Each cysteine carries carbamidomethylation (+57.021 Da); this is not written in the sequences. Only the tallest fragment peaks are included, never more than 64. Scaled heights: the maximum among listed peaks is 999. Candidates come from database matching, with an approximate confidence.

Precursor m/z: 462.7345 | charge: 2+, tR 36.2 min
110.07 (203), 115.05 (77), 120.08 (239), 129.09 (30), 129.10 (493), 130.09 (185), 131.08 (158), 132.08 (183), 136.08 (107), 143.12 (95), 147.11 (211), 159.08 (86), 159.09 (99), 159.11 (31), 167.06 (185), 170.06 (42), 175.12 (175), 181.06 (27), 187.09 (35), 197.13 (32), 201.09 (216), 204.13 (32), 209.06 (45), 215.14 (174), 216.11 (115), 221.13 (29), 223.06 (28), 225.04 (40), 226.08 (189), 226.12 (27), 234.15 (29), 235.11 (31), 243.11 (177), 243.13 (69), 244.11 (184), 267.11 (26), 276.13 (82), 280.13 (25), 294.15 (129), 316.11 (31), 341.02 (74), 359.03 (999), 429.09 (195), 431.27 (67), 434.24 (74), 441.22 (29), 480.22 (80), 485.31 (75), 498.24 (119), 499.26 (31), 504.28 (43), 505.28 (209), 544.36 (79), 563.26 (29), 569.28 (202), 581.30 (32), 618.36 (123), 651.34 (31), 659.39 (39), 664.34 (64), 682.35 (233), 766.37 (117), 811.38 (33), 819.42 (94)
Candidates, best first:
1) NQIAGFM(ox)K: very high
Formula: C40H65N11O12S; Monoisotopic mass: 923.4535 Da; Mass error: +1.0 ppm; Explained intensity: 35%; Bond coverage: 6 of 7; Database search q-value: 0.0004; Taxon: Solanum lycopersicum; Neutral mass: 923.454 Da
Ion assignments: 120.08 imm. F, 129.10 y1-H2O, 130.09 y1-NH3, 147.11 y1, 226.08 b2-NH3, 243.11 b2, 276.13 int. AGF, 294.15 y2, 441.22 y3, 498.24 y4, 505.28 y5-CH4SO, 569.28 y5, 618.36 y6-CH4SO, 682.35 y6

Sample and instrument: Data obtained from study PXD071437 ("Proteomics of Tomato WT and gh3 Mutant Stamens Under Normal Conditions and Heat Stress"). Species: Solanum lycopersicum. Protein digestion was performed with trypsin. Acquisition instrument: Q Exactive.